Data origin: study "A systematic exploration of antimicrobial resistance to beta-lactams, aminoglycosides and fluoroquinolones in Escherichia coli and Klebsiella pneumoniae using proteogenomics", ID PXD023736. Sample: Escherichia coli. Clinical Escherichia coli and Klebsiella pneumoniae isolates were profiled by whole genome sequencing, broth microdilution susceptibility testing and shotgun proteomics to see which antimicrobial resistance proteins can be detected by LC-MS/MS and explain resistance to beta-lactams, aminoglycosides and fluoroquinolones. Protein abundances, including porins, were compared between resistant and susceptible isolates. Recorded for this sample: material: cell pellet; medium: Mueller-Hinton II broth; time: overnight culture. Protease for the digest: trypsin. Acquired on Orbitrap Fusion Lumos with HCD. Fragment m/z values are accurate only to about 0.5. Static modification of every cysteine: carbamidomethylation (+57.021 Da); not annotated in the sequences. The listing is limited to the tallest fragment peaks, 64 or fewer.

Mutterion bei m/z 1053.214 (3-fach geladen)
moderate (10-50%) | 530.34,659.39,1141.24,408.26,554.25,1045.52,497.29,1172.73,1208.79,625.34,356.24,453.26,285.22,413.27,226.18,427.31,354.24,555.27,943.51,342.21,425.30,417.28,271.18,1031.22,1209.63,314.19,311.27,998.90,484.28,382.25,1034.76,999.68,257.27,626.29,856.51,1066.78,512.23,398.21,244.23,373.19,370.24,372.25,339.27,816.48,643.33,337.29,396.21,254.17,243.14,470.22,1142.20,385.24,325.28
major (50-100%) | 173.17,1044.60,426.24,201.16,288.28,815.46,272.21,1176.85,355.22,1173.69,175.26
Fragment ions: 175.26 [y1 +R] | 288.28 [y2 +I] | 417.28 [y3 +E] | 530.34 [y4 +L] | 659.39 [y5 +E] | 815.46 [y7 +GV] | 943.51 [y8 +Q] | 1044.60 [y9 +T] | 1172.73 [y10 +K] | 1031.22 [y19++] | 1066.78 [y20++ +A] | 1208.79 [y24++] | 201.16 [b2 +SL] | 272.21 [b3 +A] | 373.19 [b4 +T] | 643.33 [b8] | 254.17 [b3-H2O] | 355.22 [b4-H2O] | 426.24 [b5-H2O] | 497.29 [b6-H2O] | 173.17 [a2] | 244.23 [a3] | 816.48 [y7 M+1] | 1045.52 [y9 M+1]
Sequences that fit:
1. SLATAAGAVAGGVAGQGVQSAM[Oxidation]NKTQGVELEIR, almost certain, 99%
Modified residues: oxidation on M22; Formula: C131H225N41O47S; Calculated mass: 3156.6197 Da; Protein: Outer membrane lipoprotein SlyB (slyB, P0A906); Precursor neutral mass: 3156.620 Da; Order not shown by the fragments: S1-L2, A5-A8, A10-V13, G15-N23, G27-V28